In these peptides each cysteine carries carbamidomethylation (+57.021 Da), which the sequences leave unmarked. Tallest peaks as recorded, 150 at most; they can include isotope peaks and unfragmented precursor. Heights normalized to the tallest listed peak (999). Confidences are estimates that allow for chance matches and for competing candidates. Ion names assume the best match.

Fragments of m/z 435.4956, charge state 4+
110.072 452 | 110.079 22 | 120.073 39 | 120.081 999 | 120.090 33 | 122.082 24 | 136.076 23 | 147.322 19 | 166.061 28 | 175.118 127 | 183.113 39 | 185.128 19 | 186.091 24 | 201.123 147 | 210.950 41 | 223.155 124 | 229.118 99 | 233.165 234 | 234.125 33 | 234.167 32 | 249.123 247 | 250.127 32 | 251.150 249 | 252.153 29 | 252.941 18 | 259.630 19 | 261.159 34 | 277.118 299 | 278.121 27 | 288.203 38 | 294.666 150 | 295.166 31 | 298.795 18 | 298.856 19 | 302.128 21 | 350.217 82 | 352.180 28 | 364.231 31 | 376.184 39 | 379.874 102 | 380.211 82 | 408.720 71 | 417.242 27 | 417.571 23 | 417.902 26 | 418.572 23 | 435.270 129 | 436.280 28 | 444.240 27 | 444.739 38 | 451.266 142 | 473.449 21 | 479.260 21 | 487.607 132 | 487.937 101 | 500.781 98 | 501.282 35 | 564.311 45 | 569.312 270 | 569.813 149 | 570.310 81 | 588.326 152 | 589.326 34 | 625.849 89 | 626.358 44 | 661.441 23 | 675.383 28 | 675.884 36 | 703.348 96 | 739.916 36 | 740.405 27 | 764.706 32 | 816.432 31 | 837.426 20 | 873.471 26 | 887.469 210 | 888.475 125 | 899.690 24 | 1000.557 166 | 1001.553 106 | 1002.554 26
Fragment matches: y1 at 175.118, y2 at 288.203, y3 at 451.266, y4 at 588.326, y4^2 at 294.666, y5 at 703.348, y5^2 at 352.180, y6 at 816.432, y6^2 at 408.720, y7 at 887.469, y7^2 at 444.240, y8 at 1000.557, y8^2 at 500.781, y9^2 at 569.312, y9^3 at 379.874, y10^2 at 625.849, y10^3 at 417.571, y11^2 at 675.383, y12^2 at 739.916, b2 at 261.159, y4-18 at 570.310, a2 at 233.165, internal LA at 185.128, internal EV-28 at 201.123, internal IH-28 at 223.155, internal EV at 229.118, internal FE-28 at 249.123, internal IH at 251.150, internal FE at 277.118, internal VIH at 350.217, internal IHL at 364.231, internal FEV at 376.184, internal IHLA at 435.270, internal EVIH at 479.260, immonium H at 110.072, immonium F at 120.081, immonium Y at 136.076, a2+i at 234.167, internal FE-28+i at 250.127, internal IH+i at 252.153, internal FE+i at 278.121, y4^2+i at 295.166, y9^3+i at 380.211, y10^3+i at 417.902, y8^2+i at 501.282, y9^2+i at 569.813, y4+i at 589.326, y11^2+i at 675.884, y7+i at 888.475, y8+i at 1001.553, y8+2i at 1002.554
Sequence: LFEVIHLALDHYLR
Posterior probability: 99%
Chemical formula: C83H127N21O20
Monoisotopic mass: 1737.9566 Da
Bonds covered: 12 of 13
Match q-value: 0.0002
Neutral mass: 1737.953 Da
Order not shown by the fragments: L1-F2

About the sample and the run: The origin of the sample is Mus musculus. Recorded for this sample: strain: E14 embryonic stem cells; material: nuclear extract; genotype: endogenous N-terminal FLAG-HA-tagged Kat6b; treatment: FLAG affinity purification, bait KAT6B; extract: anti-FLAG pull-down eluate, in-gel trypsin digest. The peptides result from digestion with trypsin. MS instrument: Orbitrap Fusion Lumos | fragmentation: HCD.